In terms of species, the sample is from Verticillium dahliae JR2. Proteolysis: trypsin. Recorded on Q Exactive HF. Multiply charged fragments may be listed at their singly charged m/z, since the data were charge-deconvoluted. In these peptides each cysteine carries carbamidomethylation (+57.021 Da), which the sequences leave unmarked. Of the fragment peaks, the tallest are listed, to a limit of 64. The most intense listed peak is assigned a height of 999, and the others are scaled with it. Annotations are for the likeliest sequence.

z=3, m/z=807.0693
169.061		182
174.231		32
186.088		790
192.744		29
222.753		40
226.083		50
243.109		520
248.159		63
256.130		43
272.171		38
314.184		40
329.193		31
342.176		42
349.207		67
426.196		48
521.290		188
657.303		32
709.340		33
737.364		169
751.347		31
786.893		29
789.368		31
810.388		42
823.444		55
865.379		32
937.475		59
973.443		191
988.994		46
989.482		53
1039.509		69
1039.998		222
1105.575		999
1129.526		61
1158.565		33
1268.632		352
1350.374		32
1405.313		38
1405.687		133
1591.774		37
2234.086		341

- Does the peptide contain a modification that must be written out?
  No modifications to list.

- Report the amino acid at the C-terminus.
  It is lysine (K).

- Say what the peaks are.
  y2+ +TK = 248.159; y3+ +T = 349.207; y5+ +TA = 521.290; y7+ +TD = 737.364; y9+ +SI = 937.475; y11+ +PA = 1105.575; y12+ +Y = 1268.632; y13+ +H = 1405.687; y14+ +W = 1591.774; y18++ = 988.994; y19++ +T = 1039.509; y21+ +GV = 2234.086; b2+ +NA = 186.088; b3+ +G = 243.109; b4+ +V = 342.176; b2-NH3+ = 169.061; b3-NH3+ = 226.083; b5-NH3+ = 426.196; a4+ = 314.184; internal PAS = 256.130

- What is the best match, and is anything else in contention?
  NAGVTSQGLWHYPASITDTATTK (0.99)

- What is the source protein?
  Extracellular serine-rich protein (BJF96_g8808, A0A2J8BSZ6), residues 221 to 243.

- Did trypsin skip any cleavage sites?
  None were missed.

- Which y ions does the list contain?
  y2, y3, y5, y7, y9, y11, y12, y13, y14, y18, y19 and y21.